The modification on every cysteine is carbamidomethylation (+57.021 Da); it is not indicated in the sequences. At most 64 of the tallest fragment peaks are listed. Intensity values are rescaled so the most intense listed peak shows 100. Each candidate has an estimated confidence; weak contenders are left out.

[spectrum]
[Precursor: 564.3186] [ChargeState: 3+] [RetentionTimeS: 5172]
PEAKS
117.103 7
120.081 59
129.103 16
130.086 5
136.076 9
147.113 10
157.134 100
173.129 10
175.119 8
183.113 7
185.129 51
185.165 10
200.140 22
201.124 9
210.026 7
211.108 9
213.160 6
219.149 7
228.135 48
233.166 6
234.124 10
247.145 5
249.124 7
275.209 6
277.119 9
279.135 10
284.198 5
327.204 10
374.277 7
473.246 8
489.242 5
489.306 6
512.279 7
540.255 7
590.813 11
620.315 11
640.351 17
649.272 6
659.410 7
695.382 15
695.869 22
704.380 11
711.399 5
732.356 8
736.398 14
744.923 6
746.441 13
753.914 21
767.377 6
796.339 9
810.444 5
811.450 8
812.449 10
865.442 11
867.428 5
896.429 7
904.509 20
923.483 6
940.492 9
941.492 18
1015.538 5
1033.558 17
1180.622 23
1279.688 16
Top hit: AIVQVFEGTSGIDVKK
Chance of being right: 0.99
Intensity explained: 67%
From protein: V-type proton ATPase subunit B (VMA2, P16140)
Organism: Saccharomyces cerevisiae
Measured neutral mass: 1689.934 Da
Order not shown by the fragments: A1-I2, G8-T9, G11-I12
Fragment annotation:
120.081 → imm F
129.103 → y1-H2O
130.086 → y1-NH3
147.113 → y1
157.134 → a2
185.129 → b2
185.165 → int(IV-CO)
200.140 → int(VQ-CO)
213.160 → int(IV)
219.149 → int(VF-CO)
228.135 → int(VQ)
247.145 → int(VF)
249.124 → int(FE-CO)
275.209 → y2
277.119 → int(FE)
284.198 → b3
327.204 → int(VQV)
374.277 → y3
489.306 → y4
590.813 → y11++
640.351 → y12++
659.410 → y6
695.869 → y13-NH3++
704.380 → y13++
746.441 → y7
753.914 → y14++
904.509 → y9
1015.538 → y10-H2O
1033.558 → y10
1180.622 → y11
1279.688 → y12

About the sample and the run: Sample: Saccharomyces cerevisiae. Sample conditions: treatment: anti-FLAG pull-down (bait Xrn1-FLAG); extract: SDS-PAGE in-gel tryptic digest. For digestion, trypsin was used. Setup: Q Exactive, HCD.